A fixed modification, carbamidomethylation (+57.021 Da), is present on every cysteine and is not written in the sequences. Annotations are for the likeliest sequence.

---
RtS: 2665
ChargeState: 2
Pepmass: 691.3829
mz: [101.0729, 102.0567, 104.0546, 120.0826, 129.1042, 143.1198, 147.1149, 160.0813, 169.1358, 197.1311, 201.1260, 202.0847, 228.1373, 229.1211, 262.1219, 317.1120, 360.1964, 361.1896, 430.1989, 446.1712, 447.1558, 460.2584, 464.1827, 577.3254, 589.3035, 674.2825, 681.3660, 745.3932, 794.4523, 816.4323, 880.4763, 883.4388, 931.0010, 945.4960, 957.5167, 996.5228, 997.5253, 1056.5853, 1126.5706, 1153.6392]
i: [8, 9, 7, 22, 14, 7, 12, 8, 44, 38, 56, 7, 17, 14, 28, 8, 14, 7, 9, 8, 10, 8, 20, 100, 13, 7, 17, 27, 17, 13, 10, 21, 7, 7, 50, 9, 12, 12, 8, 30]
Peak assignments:
101.0729	imm. Q
129.1042	y(1)-H2O
147.1149	y(1)
169.1358	internal-PV-CO
197.1311	internal-PV
201.1260	a(2)
229.1211	b(2)
360.1964	internal-PVY
577.3254	y(9)^2+
681.3660	y(5)
794.4523	y(6)
957.5167	y(7)
1056.5853	y(8)
1153.6392	y(9)
Call: DIPVYLYDQKK
Match confidence: 99%
Modifications: none
Theoretical neutral mass: 1380.7289 Da
Error: +16.1 ppm
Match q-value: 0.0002
Order not fixed by the main ion series: D1-I2, Y7-K10
Probably mixed in: RPNTDELGLEQAGVEVGER [z=3] - y(3) 361.1896, y(4) 460.2584, y(5) 589.3035, y(7) 745.3932, y(8) 816.4323, b(8) 883.4388, b(9) 996.5228

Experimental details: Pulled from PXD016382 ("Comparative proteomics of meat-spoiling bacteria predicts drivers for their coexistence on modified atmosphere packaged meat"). The sample: material: bacterial cells; medium: meat simulation medium; time: exponential growth phase. Enzyme used for proteolysis: trypsin. MS/MS on Q Exactive HF-X, fragmentation by HCD.